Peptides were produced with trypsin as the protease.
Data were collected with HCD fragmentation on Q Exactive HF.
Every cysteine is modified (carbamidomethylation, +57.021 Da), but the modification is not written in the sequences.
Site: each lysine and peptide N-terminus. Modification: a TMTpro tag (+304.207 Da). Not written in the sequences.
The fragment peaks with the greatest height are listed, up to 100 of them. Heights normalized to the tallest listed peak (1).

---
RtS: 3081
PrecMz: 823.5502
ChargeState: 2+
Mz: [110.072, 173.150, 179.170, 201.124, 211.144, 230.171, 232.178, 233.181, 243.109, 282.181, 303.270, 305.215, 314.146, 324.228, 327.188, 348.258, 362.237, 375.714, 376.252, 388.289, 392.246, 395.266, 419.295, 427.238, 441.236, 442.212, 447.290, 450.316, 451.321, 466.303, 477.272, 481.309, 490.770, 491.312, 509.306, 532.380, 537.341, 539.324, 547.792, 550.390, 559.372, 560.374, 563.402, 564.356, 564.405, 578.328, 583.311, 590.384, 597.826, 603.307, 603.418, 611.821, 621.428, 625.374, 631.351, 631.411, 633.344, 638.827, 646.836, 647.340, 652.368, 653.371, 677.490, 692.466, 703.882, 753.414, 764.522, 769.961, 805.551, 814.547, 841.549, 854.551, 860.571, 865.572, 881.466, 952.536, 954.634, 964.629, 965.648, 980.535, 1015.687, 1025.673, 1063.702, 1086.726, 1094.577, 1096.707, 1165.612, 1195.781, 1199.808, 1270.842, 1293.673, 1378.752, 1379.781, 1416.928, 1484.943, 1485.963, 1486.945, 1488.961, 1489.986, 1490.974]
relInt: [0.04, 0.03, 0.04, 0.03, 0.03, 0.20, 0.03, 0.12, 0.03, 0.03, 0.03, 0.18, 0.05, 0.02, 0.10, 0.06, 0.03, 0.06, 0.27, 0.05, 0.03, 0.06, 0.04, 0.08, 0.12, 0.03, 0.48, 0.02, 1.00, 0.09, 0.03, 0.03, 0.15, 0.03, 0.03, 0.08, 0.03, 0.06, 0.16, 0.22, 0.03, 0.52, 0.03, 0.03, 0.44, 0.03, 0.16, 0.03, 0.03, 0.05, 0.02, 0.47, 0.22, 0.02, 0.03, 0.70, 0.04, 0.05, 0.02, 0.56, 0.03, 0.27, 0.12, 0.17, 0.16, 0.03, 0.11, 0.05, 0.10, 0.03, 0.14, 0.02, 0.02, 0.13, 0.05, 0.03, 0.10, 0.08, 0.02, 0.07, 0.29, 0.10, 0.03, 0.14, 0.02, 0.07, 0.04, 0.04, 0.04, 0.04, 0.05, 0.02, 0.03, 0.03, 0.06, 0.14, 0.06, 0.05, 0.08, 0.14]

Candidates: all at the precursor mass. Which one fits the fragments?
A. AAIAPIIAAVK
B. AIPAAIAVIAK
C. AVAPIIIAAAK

Choice A, AAIAPIIAAVK.

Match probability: 99%
Peak assignments: 451.32 is y1 | 550.39 is y2 | 621.43 is y3 | 692.47 is y4 | 805.55 is y5 | 1015.69 is y7 | 1086.73 is y8 | 1199.81 is y9 | 1270.84 is y10 | 376.25 is b1 | 447.29 is b2 | 560.37 is b3 | 631.41 is b4 | 841.55 is b6 | 954.63 is b7 | 1025.67 is b8 | 1096.71 is b9 | 1195.78 is b10 | 603.42 is y3-H2O | 348.26 is a1 | 419.30 is a2 | 532.38 is a3 | 814.55 is parent-H2O++ | 211.14 is int(PI) | 282.18 is int(IAP) | 324.23 is int(PII) | 395.27 is int(IAPI) | 466.30 is int(PIIAA) | 305.22 is whole tag